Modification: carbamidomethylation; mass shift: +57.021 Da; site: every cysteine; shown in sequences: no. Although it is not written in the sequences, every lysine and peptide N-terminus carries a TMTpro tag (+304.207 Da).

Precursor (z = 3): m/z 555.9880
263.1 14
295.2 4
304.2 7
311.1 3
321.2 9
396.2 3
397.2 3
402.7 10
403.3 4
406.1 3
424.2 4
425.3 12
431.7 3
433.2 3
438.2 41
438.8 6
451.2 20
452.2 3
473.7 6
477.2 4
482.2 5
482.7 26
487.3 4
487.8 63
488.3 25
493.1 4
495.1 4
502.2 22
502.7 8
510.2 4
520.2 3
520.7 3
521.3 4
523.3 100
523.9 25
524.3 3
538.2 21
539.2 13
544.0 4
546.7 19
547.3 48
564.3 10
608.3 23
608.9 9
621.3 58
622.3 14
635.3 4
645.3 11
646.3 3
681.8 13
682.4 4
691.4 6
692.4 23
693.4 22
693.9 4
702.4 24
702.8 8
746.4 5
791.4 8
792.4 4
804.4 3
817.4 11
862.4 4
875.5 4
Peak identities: y2+ +ER (304.2), y3+ +F (451.2), y4+ +L (564.3), y5+ +G (621.3), y6+ +A (692.4), y7+ +V (791.4), y7++ (396.2), y8+ +A (862.4), b4+ (691.4), b5+ +L (804.4), b6+ +A (875.5), b6++ (438.2), b7++ +V (487.8), b8++ +A (523.3), b10++ +GL (608.3), b11++ +F (681.8), y3-H2O+ (433.2), y4-NH3+ (547.3), y3+ 13C (452.2), y5+ 13C (622.3), y7+ 13C (792.4)
Top hit: SDALLAVAGLFER
Reliability: near certain, 99%
Modifications: only the fixed ones; Molecular formula: C69[13C]7H125N17[15N]2O22; Precursor error: -0.0 ppm; Explained intensity: 54%; Bonds covered: 8 of 12; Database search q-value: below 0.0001; Observed mass: 1664.942 Da; Residues the ladder does not order: S1-L4, E12-R13

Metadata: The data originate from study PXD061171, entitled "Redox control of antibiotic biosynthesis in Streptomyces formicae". The origin of the sample is Streptomyces formicae. Conditions of this sample: material: whole-cell biomass; medium: SFM agar; time: 5 days growth. The proteins were cleaved with trypsin. Instrument: Orbitrap Eclipse (fragmentation by CID). MS2 resolution: low (0.5 m/z tolerance).